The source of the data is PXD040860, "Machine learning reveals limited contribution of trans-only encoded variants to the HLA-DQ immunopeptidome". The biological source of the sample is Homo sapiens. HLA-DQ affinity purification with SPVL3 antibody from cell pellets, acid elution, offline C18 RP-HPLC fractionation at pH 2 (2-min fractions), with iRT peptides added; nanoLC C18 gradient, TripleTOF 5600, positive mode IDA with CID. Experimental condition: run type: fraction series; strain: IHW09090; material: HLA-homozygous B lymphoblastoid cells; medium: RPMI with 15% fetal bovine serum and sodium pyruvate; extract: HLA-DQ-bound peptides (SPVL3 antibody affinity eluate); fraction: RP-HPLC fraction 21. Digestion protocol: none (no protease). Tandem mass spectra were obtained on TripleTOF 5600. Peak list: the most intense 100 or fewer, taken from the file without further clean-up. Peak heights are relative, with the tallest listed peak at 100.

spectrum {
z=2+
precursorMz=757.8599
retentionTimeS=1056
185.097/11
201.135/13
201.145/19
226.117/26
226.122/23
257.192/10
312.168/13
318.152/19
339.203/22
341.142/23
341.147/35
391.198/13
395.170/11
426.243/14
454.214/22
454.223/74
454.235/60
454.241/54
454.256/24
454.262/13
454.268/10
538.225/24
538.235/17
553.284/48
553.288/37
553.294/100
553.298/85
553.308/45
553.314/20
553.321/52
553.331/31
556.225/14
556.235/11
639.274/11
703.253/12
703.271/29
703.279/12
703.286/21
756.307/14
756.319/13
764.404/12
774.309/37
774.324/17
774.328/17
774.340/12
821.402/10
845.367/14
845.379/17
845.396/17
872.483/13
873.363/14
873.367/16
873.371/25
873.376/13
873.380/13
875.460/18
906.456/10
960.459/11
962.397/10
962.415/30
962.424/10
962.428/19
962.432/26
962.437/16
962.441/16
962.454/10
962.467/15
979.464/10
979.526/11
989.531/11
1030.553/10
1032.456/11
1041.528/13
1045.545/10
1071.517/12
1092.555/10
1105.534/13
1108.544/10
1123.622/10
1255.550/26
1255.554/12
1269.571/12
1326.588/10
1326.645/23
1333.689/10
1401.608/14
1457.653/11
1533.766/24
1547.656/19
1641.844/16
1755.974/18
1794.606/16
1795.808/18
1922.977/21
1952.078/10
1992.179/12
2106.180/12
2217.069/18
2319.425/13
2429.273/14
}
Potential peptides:
1. DPQLVPGGGASEM[Oxidation]AVA, probability 90%
Modifications: oxidation on M13
Chemical formula: C63H103N17O24S
Monoisotopic mass: 1513.7083 Da
Intensity explained: 13%
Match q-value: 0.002
Taxon: Homo sapiens
Stretches of unproven order: D1-Q3, P6-G8, A10-E12, V15-A16
Peak annotations: 962.424 [y(11)]; 341.147 [b(3)]; 454.235 [b(4)]; 553.298 [b(5)]; 764.404 [b(8)]; 821.402 [b(9)]; 1108.544 [b(12)]; 1255.554 [b(13)]; 1326.588 [b(14)]; 962.454 [b(11)-NH3]